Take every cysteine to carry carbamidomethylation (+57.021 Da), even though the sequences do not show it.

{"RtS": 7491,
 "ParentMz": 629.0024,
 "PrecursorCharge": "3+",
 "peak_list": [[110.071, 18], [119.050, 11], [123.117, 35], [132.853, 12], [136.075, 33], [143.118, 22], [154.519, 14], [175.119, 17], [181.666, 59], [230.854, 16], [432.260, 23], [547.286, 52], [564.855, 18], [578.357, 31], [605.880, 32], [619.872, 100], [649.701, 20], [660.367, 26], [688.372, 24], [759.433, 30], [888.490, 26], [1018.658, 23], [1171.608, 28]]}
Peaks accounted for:
* 175.119 = y1 +R
* 432.260 = y4 +AVS
* 547.286 = y5 +D
* 660.367 = y6 +L
* 759.433 = y7 +V
* 888.490 = y8 +E
* 1171.608 = y10 +PW
* 143.118 = a2
Rank 1: AVLDMLAPWEVLDAVSR
Probability: 0.90
Modifications: none
Intensity explained: 33%
Bond coverage: 7 of 16
From protein: tRNA (adenine(58)-N(1))-methyltransferase TrmI (trmI, P9WFZ1)
Taxon: Mycobacterium tuberculosis
Stretches of unproven order: A1-A7, P8-W9, A14-S16

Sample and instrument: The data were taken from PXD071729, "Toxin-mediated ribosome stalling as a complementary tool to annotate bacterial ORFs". The sample was taken from Mycobacterium tuberculosis H37Rv. The protein sample was treated with trypsin for digestion. The instrument used was Orbitrap Eclipse.